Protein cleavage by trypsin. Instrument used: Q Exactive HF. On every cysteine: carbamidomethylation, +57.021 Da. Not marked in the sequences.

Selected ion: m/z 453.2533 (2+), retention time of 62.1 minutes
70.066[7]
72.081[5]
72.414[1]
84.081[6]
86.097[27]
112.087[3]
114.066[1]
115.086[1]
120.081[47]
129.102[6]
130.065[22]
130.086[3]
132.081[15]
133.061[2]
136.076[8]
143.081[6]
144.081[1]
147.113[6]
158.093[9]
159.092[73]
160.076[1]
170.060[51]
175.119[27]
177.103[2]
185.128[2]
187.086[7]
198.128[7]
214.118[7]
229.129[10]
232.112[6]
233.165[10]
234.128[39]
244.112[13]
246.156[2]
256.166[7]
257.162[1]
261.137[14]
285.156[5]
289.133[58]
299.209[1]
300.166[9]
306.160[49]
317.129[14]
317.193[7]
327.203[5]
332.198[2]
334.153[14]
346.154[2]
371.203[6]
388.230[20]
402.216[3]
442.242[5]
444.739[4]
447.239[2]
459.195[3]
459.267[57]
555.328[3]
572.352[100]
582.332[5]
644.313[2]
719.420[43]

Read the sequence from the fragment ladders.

The neutral mass of the precursor (m/z 453.2533, 2+) is 904.492 Da.

y series, C-terminal end first, starting from the mass of water plus a proton (19.018):
y1 175.119: +156.101 = R
y2 246.156: +71.037 = A
y3 317.193: +71.037 = A
y4 388.230: +71.037 = A
y5 459.267: +71.037 = A
y6 572.352: +113.085 = L/I
y7 719.420: +147.068 = F
The whole peptide (MH+) lies 186.08 above the last y ion, matching W

b series, N-terminal end first, starting from the mass of a proton (1.007):
b2 334.153: +333.146 = a gap that fits F + W (order open)
b3 447.239: +113.086 = L/I

The peptide in the match is WFLAAAAR, at 904.492 Da by calculation. The masses do not tell L from I, so that choice is not read from the ladders.

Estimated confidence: 99%
Peak identities:
mz,ion
86.097,Imm-L/I
112.087,Imm-R-NH3
115.086,AA-CO internal
120.081,Imm-F
143.081,AA internal
158.093,y_1-NH3+
159.092,Imm-W
175.119,y_1+
185.128,LA internal
214.118,AAA internal
229.129,y_2-NH3+
246.156,y_2+
256.166,LAA internal
285.156,AAAA internal
300.166,y_3-NH3+
306.160,a_2+
317.193,y_3+
327.203,LAAA internal
332.198,FLA internal
334.153,b_2+
371.203,y_4-NH3+
388.230,y_4+
442.242,y_5-NH3+
444.739,p-NH3++
447.239,b_3+
459.267,y_5+
555.328,y_6-NH3+
572.352,y_6+
719.420,y_7+